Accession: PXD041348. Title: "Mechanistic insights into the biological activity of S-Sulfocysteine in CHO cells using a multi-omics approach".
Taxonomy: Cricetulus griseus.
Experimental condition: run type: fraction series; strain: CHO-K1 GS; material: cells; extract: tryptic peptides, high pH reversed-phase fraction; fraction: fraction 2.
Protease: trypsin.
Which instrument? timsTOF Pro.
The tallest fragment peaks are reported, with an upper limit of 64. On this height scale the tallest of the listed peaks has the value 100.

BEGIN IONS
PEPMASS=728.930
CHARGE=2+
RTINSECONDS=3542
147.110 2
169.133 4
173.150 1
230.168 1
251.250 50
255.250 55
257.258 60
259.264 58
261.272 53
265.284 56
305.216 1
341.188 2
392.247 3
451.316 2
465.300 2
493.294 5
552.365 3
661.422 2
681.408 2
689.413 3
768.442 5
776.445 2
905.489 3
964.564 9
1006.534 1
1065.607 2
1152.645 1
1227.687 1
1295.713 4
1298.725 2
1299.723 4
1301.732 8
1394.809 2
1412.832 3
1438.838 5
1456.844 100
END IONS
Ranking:
1) [TMTpro]-STPVSETK[TMTpro]	90%
Modifications: a TMTpro tag on the N-terminus and a TMTpro tag on K8
Formula: C51[13C]14H111N11[15N]4O21
Calculated monoisotopic mass: 1455.8430 Da
Cleavages seen: 6 of 7
Marked peaks:
305.216: intact tag
392.247: b1
451.316: y1
465.300: a2
493.294: b2
552.365: y2
661.422: a4
681.408: y3
689.413: b4
768.442: y4
776.445: b5
905.489: b6
964.564: y6
1006.534: b7
1065.607: y7
1456.844: parent